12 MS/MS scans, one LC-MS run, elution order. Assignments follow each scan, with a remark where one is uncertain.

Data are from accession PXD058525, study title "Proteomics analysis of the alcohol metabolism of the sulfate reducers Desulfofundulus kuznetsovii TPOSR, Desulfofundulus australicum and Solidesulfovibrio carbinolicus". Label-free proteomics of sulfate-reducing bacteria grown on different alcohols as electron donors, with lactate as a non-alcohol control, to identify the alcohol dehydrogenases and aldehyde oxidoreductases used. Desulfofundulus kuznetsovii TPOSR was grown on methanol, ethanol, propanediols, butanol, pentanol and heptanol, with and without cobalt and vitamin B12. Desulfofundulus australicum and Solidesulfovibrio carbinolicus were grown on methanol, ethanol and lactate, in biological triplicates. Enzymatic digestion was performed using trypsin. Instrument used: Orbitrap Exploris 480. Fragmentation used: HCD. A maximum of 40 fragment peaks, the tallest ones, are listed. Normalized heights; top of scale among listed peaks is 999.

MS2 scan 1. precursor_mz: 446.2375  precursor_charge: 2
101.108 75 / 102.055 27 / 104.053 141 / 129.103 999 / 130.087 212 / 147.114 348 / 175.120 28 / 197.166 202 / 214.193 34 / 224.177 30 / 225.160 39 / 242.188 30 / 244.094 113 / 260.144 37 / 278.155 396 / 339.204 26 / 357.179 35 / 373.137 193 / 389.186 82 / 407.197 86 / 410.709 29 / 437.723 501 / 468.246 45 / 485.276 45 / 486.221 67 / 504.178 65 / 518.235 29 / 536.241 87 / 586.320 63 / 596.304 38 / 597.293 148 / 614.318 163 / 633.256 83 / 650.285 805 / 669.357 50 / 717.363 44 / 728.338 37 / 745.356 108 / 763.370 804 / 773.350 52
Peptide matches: {"KINEEMK": 0.99}
Calculated monoisotopic mass: 890.4532 Da | Cleavages seen: 6 of 6 | Source protein: Malate dehydrogenase (C3Y92_04735, A0A4P6HIF0) | Order not fixed by the main ion series: none
Matched peaks:
| m/z | ion |
|---|---|
| 101.11 | a1 |
| 102.06 | imm. E |
| 104.05 | imm. M |
| 129.10 | y1-H2O |
| 130.09 | y1-NH3 |
| 147.11 | y1 |
| 214.19 | a2 |
| 224.18 | b2-H2O |
| 225.16 | b2-NH3 |
| 242.19 | b2 |
| 244.09 | int. NE |
| 260.14 | y2-H2O |
| 278.16 | y2 |
| 339.20 | b3-NH3 |
| 357.18 | int. INE |
| 373.14 | int. NEE |
| 389.19 | y3-H2O |
| 407.20 | y3 |
| 437.72 | prec-NH3^2 |
| 468.25 | b4-NH3 |
| 485.28 | b4 |
| 486.22 | int. INEE |
| 504.18 | int. NEEM |
| 518.24 | y4-H2O |
| 536.24 | y4 |
| 586.32 | a5 |
| 596.30 | b5-H2O |
| 597.29 | b5-NH3 |
| 614.32 | b5 |
| 633.26 | y5-NH3 |
| 650.29 | y5 |
| 717.36 | a6 |
| 728.34 | b6-NH3 |
| 745.36 | b6 |
| 763.37 | y6 |

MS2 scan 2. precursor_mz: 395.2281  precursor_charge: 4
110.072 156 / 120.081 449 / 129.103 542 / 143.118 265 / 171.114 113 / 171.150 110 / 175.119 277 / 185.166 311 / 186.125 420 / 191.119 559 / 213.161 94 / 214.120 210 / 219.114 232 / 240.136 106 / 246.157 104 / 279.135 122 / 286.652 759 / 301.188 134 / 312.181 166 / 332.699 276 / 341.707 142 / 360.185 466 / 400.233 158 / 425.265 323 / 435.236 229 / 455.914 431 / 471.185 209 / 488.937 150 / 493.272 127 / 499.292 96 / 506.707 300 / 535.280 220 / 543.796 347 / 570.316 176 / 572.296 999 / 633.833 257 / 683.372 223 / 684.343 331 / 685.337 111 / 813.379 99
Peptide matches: {"LVVERPSDEKLHR": 0.99}
Calculated monoisotopic mass: 1576.8685 Da | Cleavages seen: 7 of 12 | Source protein: Large ribosomal subunit protein uL6 (rplF, A0A1M4YZX7) | Order not fixed by the main ion series: E4-D8, E9-K10
Matched peaks:
| m/z | ion |
|---|---|
| 110.07 | imm. H |
| 175.12 | y1 |
| 185.17 | a2 |
| 213.16 | b2 |
| 312.18 | y2 |
| 332.70 | y5-H2O^2 |
| 341.71 | y5^2 |
| 425.27 | y3 |
| 455.91 | y11^3 |
| 488.94 | y12^3 |
| 633.83 | y10^2 |
| 683.37 | y11^2 |

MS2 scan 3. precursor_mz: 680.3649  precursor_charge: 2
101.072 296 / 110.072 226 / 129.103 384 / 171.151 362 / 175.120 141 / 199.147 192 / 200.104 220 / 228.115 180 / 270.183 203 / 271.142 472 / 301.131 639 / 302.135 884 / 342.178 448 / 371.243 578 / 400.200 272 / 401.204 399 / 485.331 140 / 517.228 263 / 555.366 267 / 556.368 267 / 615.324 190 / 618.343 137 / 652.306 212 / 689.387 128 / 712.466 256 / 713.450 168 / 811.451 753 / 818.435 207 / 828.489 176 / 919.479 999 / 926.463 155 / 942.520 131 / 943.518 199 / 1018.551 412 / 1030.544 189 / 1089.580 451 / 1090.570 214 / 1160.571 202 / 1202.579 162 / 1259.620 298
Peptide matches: {"AAQAVTEATELAGK": 0.90}
Calculated monoisotopic mass: 1358.7042 Da | Cleavages seen: 6 of 13 | Source protein: Chemotaxis protein (C3Y92_16585, A0A4P6HNF8) | Order not fixed by the main ion series: A1-Q3, T9-K14
Matched peaks:
| m/z | ion |
|---|---|
| 101.07 | imm. Q |
| 129.10 | y1-H2O |
| 271.14 | b3 |
| 302.14 | int. TEA |
| 342.18 | b4 |
| 401.20 | y8-NH3^2 |
| 618.34 | y6 |
| 689.39 | y7 |
| 818.44 | y8 |
| 919.48 | y9 |
| 1018.55 | y10 |
| 1089.58 | y11 |

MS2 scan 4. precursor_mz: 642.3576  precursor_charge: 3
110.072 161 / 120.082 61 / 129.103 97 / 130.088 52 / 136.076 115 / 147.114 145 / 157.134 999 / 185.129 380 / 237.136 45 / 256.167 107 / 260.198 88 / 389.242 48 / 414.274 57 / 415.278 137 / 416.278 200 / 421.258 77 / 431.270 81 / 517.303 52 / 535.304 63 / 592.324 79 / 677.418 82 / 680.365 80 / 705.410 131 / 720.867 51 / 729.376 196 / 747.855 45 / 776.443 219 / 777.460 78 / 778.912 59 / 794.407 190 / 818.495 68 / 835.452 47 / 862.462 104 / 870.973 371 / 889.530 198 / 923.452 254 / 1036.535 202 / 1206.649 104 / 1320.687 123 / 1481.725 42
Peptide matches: {"AIALVHNGIIENYQEIK": 0.99}
Calculated monoisotopic mass: 1924.0418 Da | Cleavages seen: 15 of 16 | Source protein: Glutamine--fructose-6-phosphate aminotransferase [isomerizing] (glmS, A0A4P6HLN2) | Order not fixed by the main ion series: A1-I2
Matched peaks:
| m/z | ion |
|---|---|
| 110.07 | imm. H |
| 129.10 | y1-H2O |
| 130.09 | y1-NH3 |
| 136.08 | imm. Y |
| 147.11 | y1 |
| 157.13 | a2 |
| 185.13 | b2 |
| 237.14 | int. VH |
| 256.17 | b3 |
| 260.20 | y2 |
| 389.24 | y3 |
| 421.26 | int. ALVH |
| 517.30 | y4 |
| 680.37 | y5 |
| 720.87 | y12-NH3^2 |
| 729.38 | y12^2 |
| 776.44 | b8 |
| 778.91 | y13^2 |
| 794.41 | y6 |
| 835.45 | y14^2 |
| 862.46 | y15-NH3^2 |
| 870.97 | y15^2 |
| 889.53 | b9 |
| 923.45 | y7 |
| 1036.54 | y8 |
| 1206.65 | y10 |
| 1320.69 | y11 |

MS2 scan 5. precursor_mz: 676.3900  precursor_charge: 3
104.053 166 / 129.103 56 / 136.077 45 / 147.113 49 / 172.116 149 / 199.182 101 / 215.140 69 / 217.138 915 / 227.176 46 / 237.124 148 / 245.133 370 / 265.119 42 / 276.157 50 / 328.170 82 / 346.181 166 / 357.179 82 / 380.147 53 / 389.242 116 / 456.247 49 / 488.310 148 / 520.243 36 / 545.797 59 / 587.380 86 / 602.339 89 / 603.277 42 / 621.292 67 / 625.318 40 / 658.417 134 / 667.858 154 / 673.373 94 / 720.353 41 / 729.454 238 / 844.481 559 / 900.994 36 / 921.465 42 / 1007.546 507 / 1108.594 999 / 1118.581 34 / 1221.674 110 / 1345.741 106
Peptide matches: {"IILENVPILTTGTERETK": 0.60, "anything else": 0.40}
Matched peaks:
| m/z | ion |
|---|---|
| 129.10 | y1-H2O |
| 147.11 | y1 |
| 199.18 | a2 |
| 227.18 | b2 |
| 673.37 | y12^2 |
| 900.99 | y16^2 |
| 921.47 | y8 |
| 1118.58 | y10-NH3 |
| 1345.74 | y12 |
Likely also present: MLTYDAAVVLEK (2+, m/z 676.86): b2 245.13, y2 276.16, b3 346.18, y3 389.24, y4 488.31, y5 587.38, y6 658.42, y7 729.45, y8 844.48, y9 1007.55, y10 1108.59, y11 1221.67

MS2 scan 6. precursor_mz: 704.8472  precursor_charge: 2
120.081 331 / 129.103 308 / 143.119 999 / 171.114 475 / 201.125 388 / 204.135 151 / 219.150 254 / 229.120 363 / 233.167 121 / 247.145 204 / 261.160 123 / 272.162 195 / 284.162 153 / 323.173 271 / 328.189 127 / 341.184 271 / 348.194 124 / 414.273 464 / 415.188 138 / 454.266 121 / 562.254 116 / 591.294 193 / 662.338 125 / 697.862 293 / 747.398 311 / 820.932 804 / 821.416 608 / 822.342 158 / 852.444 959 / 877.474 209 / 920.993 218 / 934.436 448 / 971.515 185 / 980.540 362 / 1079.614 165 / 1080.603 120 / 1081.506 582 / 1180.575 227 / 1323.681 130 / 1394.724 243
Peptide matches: {"EVVFLDDGEMVR": 0.90}
Calculated monoisotopic mass: 1407.6704 Da | Cleavages seen: 4 of 11 | Source protein: Glutamine--fructose-6-phosphate aminotransferase [isomerizing] (glmS, A0A4P6HLN2) | Order not fixed by the main ion series: E1-V2, L5-D7, G8-R12
Matched peaks:
| m/z | ion |
|---|---|
| 120.08 | imm. F |
| 201.13 | a2 |
| 229.12 | b2 |
| 328.19 | b3 |
| 591.29 | y5 |
| 934.44 | y8 |
| 1081.51 | y9 |
| 1180.58 | y10 |

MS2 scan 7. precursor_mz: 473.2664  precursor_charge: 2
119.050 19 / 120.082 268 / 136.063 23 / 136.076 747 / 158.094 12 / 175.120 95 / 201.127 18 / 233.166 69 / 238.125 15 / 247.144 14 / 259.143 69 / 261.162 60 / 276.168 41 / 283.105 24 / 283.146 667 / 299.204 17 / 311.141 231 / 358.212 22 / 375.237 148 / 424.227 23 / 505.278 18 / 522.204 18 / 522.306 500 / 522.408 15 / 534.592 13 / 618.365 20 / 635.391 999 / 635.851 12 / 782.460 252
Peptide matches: {"YFLFVTR": 0.99}
Calculated monoisotopic mass: 944.5120 Da | Cleavages seen: 6 of 6 | Source protein: DNA gyrase subunit A (gyrA, A0A4P6HF42) | Order not fixed by the main ion series: none
Matched peaks:
| m/z | ion |
|---|---|
| 120.08 | imm. F |
| 136.08 | imm. Y |
| 158.09 | y1-NH3 |
| 175.12 | y1 |
| 233.17 | int. FL-CO |
| 247.14 | int. FV |
| 259.14 | y2-NH3 |
| 261.16 | int. FL |
| 276.17 | y2 |
| 283.15 | a2 |
| 311.14 | b2 |
| 358.21 | y3-NH3 |
| 375.24 | y3 |
| 424.23 | b3 |
| 505.28 | y4-NH3 |
| 522.31 | y4 |
| 618.37 | y5-NH3 |
| 635.39 | y5 |
| 782.46 | y6 |

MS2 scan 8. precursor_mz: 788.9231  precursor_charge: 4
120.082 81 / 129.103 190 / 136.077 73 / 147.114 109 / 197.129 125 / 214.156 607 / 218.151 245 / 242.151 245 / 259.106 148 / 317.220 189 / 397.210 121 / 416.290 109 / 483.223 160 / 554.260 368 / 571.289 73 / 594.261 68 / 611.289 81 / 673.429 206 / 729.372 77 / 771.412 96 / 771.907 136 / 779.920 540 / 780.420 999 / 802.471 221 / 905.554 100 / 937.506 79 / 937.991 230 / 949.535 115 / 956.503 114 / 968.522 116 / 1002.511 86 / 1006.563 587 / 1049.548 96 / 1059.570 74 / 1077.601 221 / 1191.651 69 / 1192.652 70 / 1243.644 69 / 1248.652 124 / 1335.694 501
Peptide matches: {"VVRQDMLNVYDVLLHDHVVMMKDAALK": 0.60, "anything else": 0.40}
Matched peaks:
| m/z | ion |
|---|---|
| 129.10 | y1-H2O |
| 136.08 | imm. Y |
| 147.11 | y1 |
| 242.15 | b4^2 |
| 729.37 | b6 |
| 956.50 | b8 |
| 1049.55 | y18^2 |
| 1335.69 | y23^2 |
Likely also present: QISGNAGFEGSIVVAK (2+, m/z 788.92): y2 218.15, y3 317.22, y4 416.29, b6 571.29, y7 673.43, y8 802.47, y9 949.54, y10 1006.56, y11 1077.60

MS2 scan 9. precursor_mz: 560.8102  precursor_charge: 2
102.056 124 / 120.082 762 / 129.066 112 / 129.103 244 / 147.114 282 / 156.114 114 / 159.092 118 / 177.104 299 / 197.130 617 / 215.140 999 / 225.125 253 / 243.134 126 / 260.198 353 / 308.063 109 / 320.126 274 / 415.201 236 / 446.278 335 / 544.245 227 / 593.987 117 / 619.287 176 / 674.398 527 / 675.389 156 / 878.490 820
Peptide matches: {"ELGFDLWLK": 0.99}
Calculated monoisotopic mass: 1119.5964 Da | Cleavages seen: 5 of 8 | Source protein: Tryptophan synthase beta chain (trpB, A0A4P6HQK3) | Order not fixed by the main ion series: E1-L2, G3-F4, D5-L6
Matched peaks:
| m/z | ion |
|---|---|
| 102.06 | a1 |
| 120.08 | imm. F |
| 129.10 | y1-H2O |
| 147.11 | y1 |
| 159.09 | imm. W |
| 215.14 | a2 |
| 225.13 | b2-H2O |
| 243.13 | b2 |
| 260.20 | y2 |
| 320.13 | int. GFD |
| 415.20 | int. DLW |
| 446.28 | y3 |
| 544.25 | b5-H2O |
| 674.40 | y5 |
| 878.49 | y7 |

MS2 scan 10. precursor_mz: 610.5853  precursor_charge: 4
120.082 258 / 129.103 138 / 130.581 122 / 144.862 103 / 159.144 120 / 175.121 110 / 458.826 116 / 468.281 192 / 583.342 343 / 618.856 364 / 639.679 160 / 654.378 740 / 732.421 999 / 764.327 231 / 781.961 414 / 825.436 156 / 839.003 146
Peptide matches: {"FSPTMEALVGVAAMVTGRPVHLR": 0.90}
Calculated monoisotopic mass: 2438.2926 Da | Cleavages seen: 8 of 22 | Source protein: Aldehyde oxidoreductase (C3Y92_17455, A0A4P6HNU9) | Order not fixed by the main ion series: F1-A7, G10-V11, M14-V15, T16-L22
Matched peaks:
| m/z | ion |
|---|---|
| 120.08 | imm. F |
| 175.12 | y1 |
| 468.28 | y8^2 |
| 583.34 | y10^2 |
| 618.86 | y11^2 |
| 654.38 | y12^2 |
| 732.42 | y14^2 |
| 764.33 | b7 |
| 781.96 | y15^2 |

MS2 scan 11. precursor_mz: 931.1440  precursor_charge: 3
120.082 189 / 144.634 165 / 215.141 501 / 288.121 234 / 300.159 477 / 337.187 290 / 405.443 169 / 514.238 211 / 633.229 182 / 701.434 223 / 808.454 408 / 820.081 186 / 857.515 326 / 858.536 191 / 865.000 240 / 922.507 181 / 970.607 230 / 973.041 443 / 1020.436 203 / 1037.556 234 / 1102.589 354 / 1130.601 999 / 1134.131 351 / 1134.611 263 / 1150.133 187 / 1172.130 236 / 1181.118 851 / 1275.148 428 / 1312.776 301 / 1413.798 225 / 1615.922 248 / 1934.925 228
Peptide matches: {"ELGMTGEETDITTTGGEVLGVILRDGK": 0.99}
Calculated monoisotopic mass: 2790.3957 Da | Cleavages seen: 14 of 26 | Source protein: Diaminopimelate epimerase (dapF, A0A4P6I513) | Order not fixed by the main ion series: E1-L2, G6-E7, G15-V18, G20-V21, I22-K27
Matched peaks:
| m/z | ion |
|---|---|
| 215.14 | a2 |
| 288.12 | int. TGE |
| 300.16 | b3 |
| 514.24 | b5-H2O |
| 701.43 | y6 |
| 808.45 | y16^2 |
| 857.52 | y8 |
| 865.00 | y17^2 |
| 922.51 | y18^2 |
| 970.61 | y9 |
| 973.04 | y19^2 |
| 1037.56 | y20^2 |
| 1130.60 | y22^2 |
| 1181.12 | y23^2 |
| 1275.15 | y25^2 |
| 1312.78 | y13 |
| 1413.80 | y14 |
| 1615.92 | y16 |
| 1934.93 | b19 |

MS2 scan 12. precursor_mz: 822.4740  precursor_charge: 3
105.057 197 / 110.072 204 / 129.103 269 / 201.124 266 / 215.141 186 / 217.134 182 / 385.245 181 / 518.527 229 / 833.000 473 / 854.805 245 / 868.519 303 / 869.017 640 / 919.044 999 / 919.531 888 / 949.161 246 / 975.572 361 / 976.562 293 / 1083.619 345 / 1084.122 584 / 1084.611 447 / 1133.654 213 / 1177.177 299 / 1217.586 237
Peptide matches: {"ISVSELTALNLDDLIVERPVLR": 0.90}
Calculated monoisotopic mass: 2464.3901 Da | Cleavages seen: 7 of 21 | Source protein: Uridine kinase (C3Y92_01190, A0A4P6HHG7) | Order not fixed by the main ion series: I1-S2, S4-E5, T7-A8, L9-I15, E17-R22
Matched peaks:
| m/z | ion |
|---|---|
| 201.12 | b2 |
| 385.25 | y6^2 |
| 833.00 | y14^2 |
| 868.52 | y7 |
| 919.04 | y16^2 |
| 975.57 | y17^2 |
| 1083.62 | y19^2 |
| 1084.12 | y19^2+i |